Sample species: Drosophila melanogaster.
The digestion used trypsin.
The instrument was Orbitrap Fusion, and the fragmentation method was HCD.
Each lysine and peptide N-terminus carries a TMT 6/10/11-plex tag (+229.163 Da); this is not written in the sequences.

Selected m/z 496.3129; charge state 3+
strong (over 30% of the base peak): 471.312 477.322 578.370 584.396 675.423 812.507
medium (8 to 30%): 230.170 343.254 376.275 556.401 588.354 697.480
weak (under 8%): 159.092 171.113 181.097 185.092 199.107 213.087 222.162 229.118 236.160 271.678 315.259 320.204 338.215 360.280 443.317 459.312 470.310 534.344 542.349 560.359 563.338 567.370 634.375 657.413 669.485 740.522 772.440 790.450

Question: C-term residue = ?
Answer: It is lysine (K).

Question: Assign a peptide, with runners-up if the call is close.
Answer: {"LQIIDPTTK": 0.99}

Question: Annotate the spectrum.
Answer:
y1: 376.28
y2: 477.32
y3: 578.37
y4: 675.42
y4(2+): 338.22
y5: 790.45
b1: 343.25
b2: 471.31
b3: 584.40
b4: 697.48
b5: 812.51
y2-H2O: 459.31
y3-H2O: 560.36
y4-H2O: 657.41
y5-H2O: 772.44
b3-NH3: 567.37
a1: 315.26
a2: 443.32
a3: 556.40
a4: 669.49
internal PT-CO: 171.11
internal PT-H2O: 181.10
internal DP-CO: 185.09
internal PT: 199.11
internal DP: 213.09
internal ID: 229.12
intact tag: 230.17